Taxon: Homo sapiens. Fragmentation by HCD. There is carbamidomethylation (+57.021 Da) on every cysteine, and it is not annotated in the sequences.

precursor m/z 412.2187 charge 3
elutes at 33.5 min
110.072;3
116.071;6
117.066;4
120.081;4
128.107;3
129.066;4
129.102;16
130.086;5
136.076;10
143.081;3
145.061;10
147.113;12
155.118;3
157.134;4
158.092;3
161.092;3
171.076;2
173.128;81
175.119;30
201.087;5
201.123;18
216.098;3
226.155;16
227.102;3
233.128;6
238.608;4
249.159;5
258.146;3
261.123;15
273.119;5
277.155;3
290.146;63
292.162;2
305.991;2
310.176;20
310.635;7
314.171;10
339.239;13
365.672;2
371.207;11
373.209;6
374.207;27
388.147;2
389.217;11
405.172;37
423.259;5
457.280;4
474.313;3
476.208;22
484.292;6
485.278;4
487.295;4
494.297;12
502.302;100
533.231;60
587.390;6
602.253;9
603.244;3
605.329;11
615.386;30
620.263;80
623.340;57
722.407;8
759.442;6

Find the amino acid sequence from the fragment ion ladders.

The 3+ precursor at m/z 412.2187 corresponds to a neutral mass of 1233.634 Da.

y series, reading in from the C-terminus, initial value water plus a proton (19.018):
y1 175.119: +156.101 = R
y2 290.146: +115.027 = D
y3 405.172: +115.026 = D
y4 476.208: +71.036 = A
y5 533.231: +57.023 = G
y6 620.263: +87.032 = S
Gap from the last y ion to MH+: 614.38 = a gap (residues unknown)

b series, read from the N-terminus, beginning at a proton (1.007):
b2 226.155: +225.148 = possibly K + P (order not shown)
b3 389.217: +163.062 = Y
b4 502.302: +113.085 = L/I
b5 615.386: +113.084 = L/I
b7 759.442: +144.056 = possibly G + S (order not shown)

So far the sequence reads [225.148]YLLSGADDR, with masses in place of the unread parts. Leu and Ile weigh the same, so both are written L.

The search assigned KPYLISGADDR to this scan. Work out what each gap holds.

The gap of 225.148 is KP, calculated 225.148.
Whole peptide: calculated 1233.635 Da, measured 1233.634.

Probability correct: 99%
Explained peaks: int SG-28 at 117.066 | int GA at 129.066 | imm(Y) at 136.076 | int SG at 145.061 | y1-17 at 158.092 | int IS-28 at 173.128 | y1 at 175.119 | int IS at 201.123 | int SGA at 216.098 | b2 at 226.155 | int PY-28 at 233.128 | y4^2+ at 238.608 | int YL-28 at 249.159 | int ISG at 258.146 | int PY at 261.123 | y2-17 at 273.119 | int YL at 277.155 | y2 at 290.146 | y6^2+ at 310.635 | b3-18 at 371.207 | int PYL at 374.207 | y3-17 at 388.147 | b3 at 389.217 | y3 at 405.172 | y4 at 476.208 | b4-18 at 484.292 | b4-17 at 485.278 | int PYLI at 487.295 | b4 at 502.302 | y5 at 533.231 | a5 at 587.390 | y6-18 at 602.253 | b5 at 615.386 | y6 at 620.263 | b7 at 759.442